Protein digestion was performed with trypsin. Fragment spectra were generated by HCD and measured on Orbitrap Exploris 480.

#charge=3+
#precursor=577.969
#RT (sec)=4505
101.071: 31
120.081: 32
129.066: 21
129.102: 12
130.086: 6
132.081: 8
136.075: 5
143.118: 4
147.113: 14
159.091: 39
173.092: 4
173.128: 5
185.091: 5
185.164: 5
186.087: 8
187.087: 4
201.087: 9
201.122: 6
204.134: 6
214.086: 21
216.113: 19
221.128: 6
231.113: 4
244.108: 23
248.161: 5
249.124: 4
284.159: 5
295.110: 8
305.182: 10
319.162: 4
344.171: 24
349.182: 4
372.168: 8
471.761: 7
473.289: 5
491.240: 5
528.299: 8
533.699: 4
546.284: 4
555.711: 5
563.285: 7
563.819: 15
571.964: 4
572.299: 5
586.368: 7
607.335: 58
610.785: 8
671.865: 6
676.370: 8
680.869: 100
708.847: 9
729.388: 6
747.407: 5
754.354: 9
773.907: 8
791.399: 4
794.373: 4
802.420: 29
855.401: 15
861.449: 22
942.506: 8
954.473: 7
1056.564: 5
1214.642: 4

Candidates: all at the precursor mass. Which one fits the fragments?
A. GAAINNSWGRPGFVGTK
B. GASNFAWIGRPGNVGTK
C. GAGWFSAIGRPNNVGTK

Option C.

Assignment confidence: very high, 99%
Matched peaks: 101.071 -> a2; 120.081 -> immonium F; 129.066 -> b2; 129.102 -> y1-H2O; 130.086 -> y1-NH3; 147.113 -> y1; 159.091 -> immonium W; 186.087 -> b3; 216.113 -> int. GW-CO; 244.108 -> int. GW; 248.161 -> y2; 305.182 -> y3; 344.171 -> a4; 372.168 -> b4; 471.761 -> y9++; 528.299 -> y10++; 563.819 -> y11++; 571.964 -> precursor-H2O+++; 572.299 -> precursor-H2O+++ isotope; 607.335 -> y12++; 671.865 -> y13-H2O++; 680.869 -> y13++; 729.388 -> y7; 773.907 -> y14++; 802.420 -> y15++; 942.506 -> y9